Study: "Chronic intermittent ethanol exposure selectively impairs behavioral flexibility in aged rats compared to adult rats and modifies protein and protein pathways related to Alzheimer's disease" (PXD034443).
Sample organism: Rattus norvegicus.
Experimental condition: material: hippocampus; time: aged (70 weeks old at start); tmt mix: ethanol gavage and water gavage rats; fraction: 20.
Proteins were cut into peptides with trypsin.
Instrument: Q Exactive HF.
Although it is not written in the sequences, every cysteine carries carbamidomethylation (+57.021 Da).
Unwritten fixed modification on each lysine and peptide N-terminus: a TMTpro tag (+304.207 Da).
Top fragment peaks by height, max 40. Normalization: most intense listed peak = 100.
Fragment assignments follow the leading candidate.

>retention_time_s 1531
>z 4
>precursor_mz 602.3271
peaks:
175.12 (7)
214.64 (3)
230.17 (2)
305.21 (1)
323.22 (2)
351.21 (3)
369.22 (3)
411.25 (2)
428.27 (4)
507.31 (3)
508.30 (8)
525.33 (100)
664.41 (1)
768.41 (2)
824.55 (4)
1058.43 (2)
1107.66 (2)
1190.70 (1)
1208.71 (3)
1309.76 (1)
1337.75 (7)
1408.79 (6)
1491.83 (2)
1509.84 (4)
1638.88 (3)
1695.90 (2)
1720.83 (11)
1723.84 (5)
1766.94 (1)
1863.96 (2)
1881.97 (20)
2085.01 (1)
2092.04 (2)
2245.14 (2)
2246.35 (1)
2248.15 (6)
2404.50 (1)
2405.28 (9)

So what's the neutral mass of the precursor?
From (m/z − 1.00728) × 4 we get 2405.279 Da.

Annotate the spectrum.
{"175.12": "y1 +R", "428.27": "y3 +PR", "214.64": "y3(2+)", "525.33": "y4 +P", "768.41": "y7 +GAD", "824.55": "b2 +SK", "1107.66": "b5 +PEG", "1208.71": "b6 +T", "1337.75": "b7 +E", "1408.79": "b8 +A", "1509.84": "b9 +T", "1638.88": "b10 +E", "1695.90": "b11 +G", "1766.94": "b12 +A", "1881.97": "b13 +D", "411.25": "y3-NH3", "507.31": "y4-H2O", "508.30": "y4-NH3", "1190.70": "b6-H2O", "1491.83": "b9-H2O", "1863.96": "b13-H2O", "1309.76": "a7", "351.21": "internal-PPR", "305.21": "whole tag"}

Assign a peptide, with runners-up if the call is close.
{"SKPEGTEATEGADPPRR": 0.99}

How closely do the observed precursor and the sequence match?
m/z (calc) = 602.3272; error = -0.1 ppm.

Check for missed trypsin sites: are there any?
1 in total, after R16.

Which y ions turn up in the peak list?
y1, y3, y4 and y7.